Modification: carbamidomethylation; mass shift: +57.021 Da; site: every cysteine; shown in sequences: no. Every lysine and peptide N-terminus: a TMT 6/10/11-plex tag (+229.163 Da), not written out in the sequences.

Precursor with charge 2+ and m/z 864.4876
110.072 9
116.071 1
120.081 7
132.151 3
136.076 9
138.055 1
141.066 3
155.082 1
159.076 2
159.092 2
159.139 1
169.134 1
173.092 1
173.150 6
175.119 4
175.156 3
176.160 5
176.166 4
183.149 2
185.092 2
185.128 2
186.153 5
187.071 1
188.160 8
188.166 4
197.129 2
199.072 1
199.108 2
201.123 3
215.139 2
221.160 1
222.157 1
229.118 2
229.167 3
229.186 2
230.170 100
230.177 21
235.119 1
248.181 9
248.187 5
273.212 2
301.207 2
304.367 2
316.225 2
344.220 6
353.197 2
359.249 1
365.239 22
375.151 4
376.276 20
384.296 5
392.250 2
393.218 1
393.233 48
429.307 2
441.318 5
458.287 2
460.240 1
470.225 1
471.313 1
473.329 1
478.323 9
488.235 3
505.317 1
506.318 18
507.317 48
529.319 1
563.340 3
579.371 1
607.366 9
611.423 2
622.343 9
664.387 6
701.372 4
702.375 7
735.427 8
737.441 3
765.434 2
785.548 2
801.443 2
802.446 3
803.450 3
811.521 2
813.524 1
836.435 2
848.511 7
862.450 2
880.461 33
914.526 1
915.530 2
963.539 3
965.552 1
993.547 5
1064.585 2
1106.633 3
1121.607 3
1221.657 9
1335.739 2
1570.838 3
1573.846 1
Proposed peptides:
#1 YITGTDILDMK	99%
Share of listed intensity explained: 67% | Cleavages seen: 10 of 10 | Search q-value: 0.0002 | Organism: Homo sapiens | Measured neutral mass: 1726.961 Da
Assigned peaks:
376.276  y1
507.317  y2
622.343  y3
735.427  y4
848.511  y5
963.539  y6
1064.585  y7
1121.607  y8
1335.739  y10
393.233  b1
506.318  b2
607.366  b3
664.387  b4
765.434  b5
880.461  b6
993.547  b7
1106.633  b8
1221.657  b9
359.249  y1-NH3
862.450  b6-H2O
365.239  a1
478.323  a2
579.371  a3
737.441  a5
965.552  a7
141.066  internal TG-H2O
159.076  internal TG
197.129  internal IT-H2O
201.123  internal DI-CO
215.139  internal IT
229.118  internal DI
375.151  internal TGTD
136.076  imm Y
230.170  tag ion

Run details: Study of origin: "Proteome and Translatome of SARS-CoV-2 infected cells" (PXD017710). The sample was sourced from Homo sapiens. The sample: run type: fraction series; material: cells; fraction: 5. Protein digestion was performed with trypsin. Instrument used: Q Exactive HF. Fragmentation used: HCD.